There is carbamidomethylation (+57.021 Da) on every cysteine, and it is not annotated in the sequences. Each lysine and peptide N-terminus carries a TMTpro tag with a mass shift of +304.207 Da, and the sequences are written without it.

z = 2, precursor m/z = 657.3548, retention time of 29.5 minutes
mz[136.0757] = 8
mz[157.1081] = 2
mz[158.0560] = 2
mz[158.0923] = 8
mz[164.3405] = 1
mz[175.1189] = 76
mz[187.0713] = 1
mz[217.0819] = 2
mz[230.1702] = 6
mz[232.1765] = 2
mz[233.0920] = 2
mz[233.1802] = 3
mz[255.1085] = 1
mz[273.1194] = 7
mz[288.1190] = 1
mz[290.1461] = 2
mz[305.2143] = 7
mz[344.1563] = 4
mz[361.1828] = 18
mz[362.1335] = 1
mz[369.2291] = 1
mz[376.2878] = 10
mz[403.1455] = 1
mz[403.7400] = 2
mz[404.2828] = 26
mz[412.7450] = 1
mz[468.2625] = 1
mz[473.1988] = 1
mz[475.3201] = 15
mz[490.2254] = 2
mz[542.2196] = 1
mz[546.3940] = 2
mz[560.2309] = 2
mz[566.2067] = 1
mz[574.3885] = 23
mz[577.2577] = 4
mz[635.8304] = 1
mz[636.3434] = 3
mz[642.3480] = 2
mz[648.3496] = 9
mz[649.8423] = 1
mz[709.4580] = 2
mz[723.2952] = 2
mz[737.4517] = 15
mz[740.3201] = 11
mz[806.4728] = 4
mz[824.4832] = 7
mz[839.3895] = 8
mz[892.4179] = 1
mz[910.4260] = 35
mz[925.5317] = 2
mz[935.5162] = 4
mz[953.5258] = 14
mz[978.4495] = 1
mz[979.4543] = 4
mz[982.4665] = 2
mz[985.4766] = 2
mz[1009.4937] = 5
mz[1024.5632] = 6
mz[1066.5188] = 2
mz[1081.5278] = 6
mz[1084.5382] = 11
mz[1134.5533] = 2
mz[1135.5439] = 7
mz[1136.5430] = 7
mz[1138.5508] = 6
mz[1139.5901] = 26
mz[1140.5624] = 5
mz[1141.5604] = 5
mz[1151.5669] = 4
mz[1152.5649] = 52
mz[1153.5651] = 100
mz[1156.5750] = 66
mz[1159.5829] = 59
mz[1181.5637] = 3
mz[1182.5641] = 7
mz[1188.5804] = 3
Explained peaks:
m/z 175.12: y1 +R
m/z 290.15: y2 +D
m/z 361.18: y3 +A
m/z 490.23: y4 +E
m/z 577.26: y5 +S
m/z 740.32: y6 +Y
m/z 839.39: y7 +V
m/z 910.43: y8 +A
m/z 404.28: b1 +V
m/z 475.32: b2 +A
m/z 574.39: b3 +V
m/z 737.45: b4 +Y
m/z 824.48: b5 +S
m/z 953.53: b6 +E
m/z 1024.56: b7 +A
m/z 1139.59: b8 +D
m/z 157.11: y1-H2O
m/z 158.09: y1-NH3
m/z 273.12: y2-NH3
m/z 344.16: y3-NH3
m/z 473.20: y4-NH3
m/z 560.23: y5-NH3
m/z 723.30: y6-NH3
m/z 892.42: y8-H2O
m/z 806.47: b5-H2O
m/z 935.52: b6-H2O
m/z 376.29: a1
m/z 546.39: a3
m/z 709.46: a4
m/z 925.53: a6
m/z 648.35: precursor-H2O++
m/z 187.07: internal-AD
m/z 217.08: internal-SE
m/z 288.12: internal-SEA
m/z 403.15: internal-SEAD
m/z 136.08: immonium Y
m/z 305.21: tag ion
Shortlist:
1. VAVYSEADR	99%
Elemental formula: C51[13C]7H93N13[15N]2O19
Theoretical neutral mass: 1312.6948 Da
Mass error: +0.2 ppm
Intensity explained: 48%
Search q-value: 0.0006
Protein's organism: Mus musculus
Order not shown by the fragments: none

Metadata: The sample was taken from Mus musculus. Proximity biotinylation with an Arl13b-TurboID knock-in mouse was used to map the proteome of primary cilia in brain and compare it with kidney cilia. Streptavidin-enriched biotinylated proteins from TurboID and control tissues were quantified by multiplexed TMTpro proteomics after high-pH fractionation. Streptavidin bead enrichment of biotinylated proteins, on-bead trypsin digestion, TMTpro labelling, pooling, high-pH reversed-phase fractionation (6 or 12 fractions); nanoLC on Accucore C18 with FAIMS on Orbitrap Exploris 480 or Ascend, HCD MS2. Experimental condition: extract: streptavidin-enriched biotinylated proteins; fraction: fraction 3. Digestion of the proteins employed trypsin. Fragmentation mode: HCD.